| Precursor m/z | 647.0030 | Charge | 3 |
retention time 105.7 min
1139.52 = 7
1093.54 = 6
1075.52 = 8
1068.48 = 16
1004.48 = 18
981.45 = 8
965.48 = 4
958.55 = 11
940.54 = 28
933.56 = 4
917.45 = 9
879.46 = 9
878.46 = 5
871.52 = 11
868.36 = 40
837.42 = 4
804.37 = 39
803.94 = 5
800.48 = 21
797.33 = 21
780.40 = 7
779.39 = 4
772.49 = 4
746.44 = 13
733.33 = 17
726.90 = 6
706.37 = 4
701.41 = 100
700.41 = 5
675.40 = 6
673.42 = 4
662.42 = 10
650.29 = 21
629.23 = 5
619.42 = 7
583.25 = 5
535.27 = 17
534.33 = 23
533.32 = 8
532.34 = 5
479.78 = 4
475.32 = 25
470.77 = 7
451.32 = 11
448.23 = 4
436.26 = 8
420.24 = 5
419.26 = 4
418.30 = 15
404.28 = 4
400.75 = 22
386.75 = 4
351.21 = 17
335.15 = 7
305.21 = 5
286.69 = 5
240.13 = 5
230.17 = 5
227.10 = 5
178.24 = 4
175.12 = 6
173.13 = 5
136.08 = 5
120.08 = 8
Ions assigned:
mz,ion
175.12,y1 +R
335.15,y2 +C(+57.02)
448.23,y3 +L
535.27,y4 +S
650.29,y5 +D
797.33,y6 +M(+15.99)
868.36,y7 +A
981.45,y8 +L
1068.48,y9 +S
1139.52,y10 +A
418.30,b1 +(+304.21)-L
475.32,b2 +G
701.41,b4 +PE
800.48,b5 +V
871.52,b6 +A
958.55,b7 +S
733.33,y6-CH4SO
804.37,y7-CH4SO
917.45,y8-CH4SO
1004.48,y9-CH4SO
1075.52,y10-CH4SO
940.54,b7-H2O
673.42,a4
772.49,a5
227.10,internal PE
305.21,intact tag
ID: (+304.21)-LGPEVASLAM(+15.99)DSLC(+57.02)R - 0.99
Modified residues: a TMTpro tag on the N-terminus, oxidation on M10 and carbamidomethylation on C14
Theoretical neutral mass: 1937.9875 Da
Backbone bonds with an ion: 13 of 14
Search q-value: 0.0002
From protein: Protoporphyrinogen oxidase (PPOX, P50336)
Protein positions: 154-168
Order not shown by the fragments: P3-E4

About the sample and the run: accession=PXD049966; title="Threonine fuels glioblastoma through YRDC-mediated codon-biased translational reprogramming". The analysed material came from Homo sapiens. Experimental condition: strain: GSC456; material: glioblastoma stem cells; health: glioblastoma; fraction: 04. The digestion used trypsin. The instrument was Orbitrap Fusion Lumos, and the fragmentation method was HCD.